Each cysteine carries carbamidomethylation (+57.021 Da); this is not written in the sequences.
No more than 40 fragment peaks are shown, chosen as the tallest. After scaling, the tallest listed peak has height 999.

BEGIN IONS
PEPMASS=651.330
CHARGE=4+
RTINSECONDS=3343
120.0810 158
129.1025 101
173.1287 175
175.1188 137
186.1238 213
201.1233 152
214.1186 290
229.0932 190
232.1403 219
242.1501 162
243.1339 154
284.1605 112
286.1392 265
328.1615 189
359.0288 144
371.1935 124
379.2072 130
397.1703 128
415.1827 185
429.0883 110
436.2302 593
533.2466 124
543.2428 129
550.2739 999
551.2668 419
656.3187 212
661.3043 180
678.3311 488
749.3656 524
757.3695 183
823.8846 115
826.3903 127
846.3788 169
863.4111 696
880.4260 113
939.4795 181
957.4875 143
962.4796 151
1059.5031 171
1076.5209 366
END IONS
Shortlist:
1. GDLEQLTSLLQNNVNVNAQNGFGR isolated at M+1 (uncertain)
2. GDLEQLTSLLQN(+0.98)NVNVNAQNGFGR (outside chance)
3. GDLEQLTSLLQNN(+0.98)VNVNAQNGFGR (outside chance)
4. GDLEQLTSLLQ(+0.98)NNVNVNAQNGFGR (outside chance)
Protein match: Cyclin-dependent kinase 4 inhibitor C (CDKN2C, P42773) | Species: Homo sapiens
Labelled peaks (first sequence):
- 550.2739: y5
- 863.4111: y8
- 436.2302: y4
- 749.3656: y7
- 678.3311: y6
- 1076.5209: y10
- 214.1186: int(NV)
- 286.1392: b3
- 232.1403: y2
- 186.1238: int(NV-28)
- 656.3187: b6
- 229.0932: int(NN)
- 328.1615: int(NNV)
- 415.1827: b4
- 757.3695: b7
- 939.4795: b9-18
- 661.3043: y6-17
- 173.1287: int(SL-28)
- 1059.5031: y10-17
- 846.3788: y8-17
- 242.1501: int(QL)
- 120.0810: imm(F)
- 243.1339: int(LE)
- 201.1233: int(SL)
- 962.4796: y9
- 957.4875: b9
- 175.1188: y1
- 379.2072: y3
- 543.2428: b5
- 397.1703: b4-18
- 826.3903: b8-18
- 533.2466: y5-17
- 371.1935: int(LEQ)

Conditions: Sample organism: Homo sapiens. Enzymatic digestion was performed using trypsin. These are HCD spectra.